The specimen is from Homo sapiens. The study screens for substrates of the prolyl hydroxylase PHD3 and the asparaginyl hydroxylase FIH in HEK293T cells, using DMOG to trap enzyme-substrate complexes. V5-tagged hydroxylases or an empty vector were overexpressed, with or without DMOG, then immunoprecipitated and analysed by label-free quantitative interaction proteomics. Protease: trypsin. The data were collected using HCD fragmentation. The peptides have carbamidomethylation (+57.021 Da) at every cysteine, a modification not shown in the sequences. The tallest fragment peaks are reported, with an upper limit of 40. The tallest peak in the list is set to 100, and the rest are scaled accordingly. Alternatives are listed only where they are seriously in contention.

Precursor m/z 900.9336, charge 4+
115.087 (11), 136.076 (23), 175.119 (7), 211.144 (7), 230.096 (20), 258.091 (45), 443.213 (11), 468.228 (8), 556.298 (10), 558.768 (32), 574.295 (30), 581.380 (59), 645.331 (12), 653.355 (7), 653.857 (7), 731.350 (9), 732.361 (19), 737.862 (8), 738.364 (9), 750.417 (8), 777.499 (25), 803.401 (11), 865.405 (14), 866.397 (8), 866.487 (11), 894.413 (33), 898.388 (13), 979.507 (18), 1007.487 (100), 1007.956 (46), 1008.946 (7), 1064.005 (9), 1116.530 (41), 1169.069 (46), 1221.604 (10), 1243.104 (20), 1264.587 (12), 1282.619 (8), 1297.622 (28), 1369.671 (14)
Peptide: ARMGVESYLPCPLLPSYHCPGVPSEASAGSGTPR
Probability: 0.90
Alternatives: none in contention
PTMs: only the fixed ones; Calculated mass: 3599.6959 Da; Intensity explained: 57%; Bond coverage: 12 of 33; Protein match: Prolyl hydroxylase EGLN2 (EGLN2, Q96KS0); Position in protein: 32-65; Species: Homo sapiens; Order not fixed by the main ion series: A1-S7, P10-C11, P12-L13, L14-C19, P20-V22, P23-E25, G29-P33
Fragment annotation: y1 +R 175.119 | y6 574.295 | y7 +A 645.331 | y8 +S 732.361 | y9 +A 803.401 | y12 +PSE 1116.530 | y12^2 558.768 | y15 +PGV 1369.671 | y21^2 1064.005 | y23^2 +PL 1169.069 | y25^2 +PC 1297.622 | y25^3 865.405 | b7 731.350 | b8 +Y 894.413 | b11 +LPC 1264.587 | b13^2 +PL 737.862 | b22^2 1243.104 | b23-H2O^2 1282.619 | internal LP 211.144 | internal PC-CO 230.096 | internal PC 258.091 | internal LPCP 468.228 | immonium Y 136.076 | b13^2 iso1 738.364